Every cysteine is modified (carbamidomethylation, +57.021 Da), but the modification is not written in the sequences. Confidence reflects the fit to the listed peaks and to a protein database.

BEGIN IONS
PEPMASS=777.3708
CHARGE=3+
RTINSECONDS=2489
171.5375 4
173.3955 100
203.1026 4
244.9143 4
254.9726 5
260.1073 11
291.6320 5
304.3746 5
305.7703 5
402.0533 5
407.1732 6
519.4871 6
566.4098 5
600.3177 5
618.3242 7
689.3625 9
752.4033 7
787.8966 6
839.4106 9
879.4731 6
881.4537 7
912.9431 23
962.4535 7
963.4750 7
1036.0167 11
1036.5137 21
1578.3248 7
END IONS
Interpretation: MQFVFSFDYPHEIAPM[+15.9949]NLK (prob. 0.90)
Calculated monoisotopic mass: 2329.0911 Da
Precursor error: -0.2 ppm
Bond coverage: 6 of 18
Protein match: Pyruvate, phosphate dikinase (ppdK, A0A0D8FS54)
Protein positions: 1-19
Neutral mass: 2329.091 Da
Residues whose order the peaks leave open: M1-Q2, S6-I13, P15-K19
Ions assigned:
y5+	618.3242
y6+	689.3625
y14++	839.4106
y15++	912.9431
y16++	962.4535
y17++	1036.0167
b2+	260.1073
b3+	407.1732
y17++ iso1	1036.5137

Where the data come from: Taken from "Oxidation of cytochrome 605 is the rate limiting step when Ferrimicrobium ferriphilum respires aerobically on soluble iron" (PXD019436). Source organism: Ferrimicrobium acidiphilum DSM 19497. Sample conditions: run type: fraction series; strain: DSM 19497; material: cells; fraction: basic reverse phase fraction 04. Peptides were generated by digestion with trypsin. The mass spectrometer used was Orbitrap Fusion, with HCD as the fragmentation method.